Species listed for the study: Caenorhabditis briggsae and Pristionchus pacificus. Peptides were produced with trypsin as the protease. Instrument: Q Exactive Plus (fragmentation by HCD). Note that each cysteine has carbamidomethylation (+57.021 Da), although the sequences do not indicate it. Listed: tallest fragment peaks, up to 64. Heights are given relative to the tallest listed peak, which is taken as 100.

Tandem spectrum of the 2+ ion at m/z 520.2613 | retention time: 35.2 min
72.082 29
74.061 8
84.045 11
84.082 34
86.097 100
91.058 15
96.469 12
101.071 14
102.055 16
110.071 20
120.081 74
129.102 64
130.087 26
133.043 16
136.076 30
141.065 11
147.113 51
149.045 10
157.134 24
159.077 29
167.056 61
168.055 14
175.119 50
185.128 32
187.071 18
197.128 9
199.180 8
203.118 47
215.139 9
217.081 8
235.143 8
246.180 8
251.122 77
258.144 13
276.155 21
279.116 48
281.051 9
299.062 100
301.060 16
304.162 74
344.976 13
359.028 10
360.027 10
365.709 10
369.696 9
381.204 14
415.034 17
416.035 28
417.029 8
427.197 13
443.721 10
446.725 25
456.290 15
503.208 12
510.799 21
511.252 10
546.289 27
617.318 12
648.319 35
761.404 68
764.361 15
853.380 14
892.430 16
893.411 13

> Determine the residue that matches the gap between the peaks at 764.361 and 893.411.
For a gap of 129.050, the match is glutamate (E), with residue mass 129.043.

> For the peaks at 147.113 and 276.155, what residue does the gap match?
The gap is 129.042, which matches glutamate (E), residue mass 129.043.

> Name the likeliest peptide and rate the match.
{"FMIKDEEK": "firm, 98%"}

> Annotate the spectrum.
84.045 = imm. E-18; 84.082 = imm. K-17; 86.097 = imm. L/I; 102.055 = imm. E; 120.081 = imm. F; 129.102 = y1-18; 130.087 = y1-17; 147.113 = y1; 251.122 = a2; 258.144 = y2-18; 276.155 = y2; 279.116 = b2; 381.204 = y6^2; 446.725 = y7^2; 511.252 = precursor-18^2; 617.318 = b5-18; 648.319 = y5; 761.404 = y6; 764.361 = b6; 893.411 = b7

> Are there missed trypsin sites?
1, C-terminal to K4.

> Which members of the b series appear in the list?
b2, b6 and b7.

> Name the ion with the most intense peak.
The ion imm. L/I accounts for m/z 86.097: the immonium ion of leucine or isoleucine.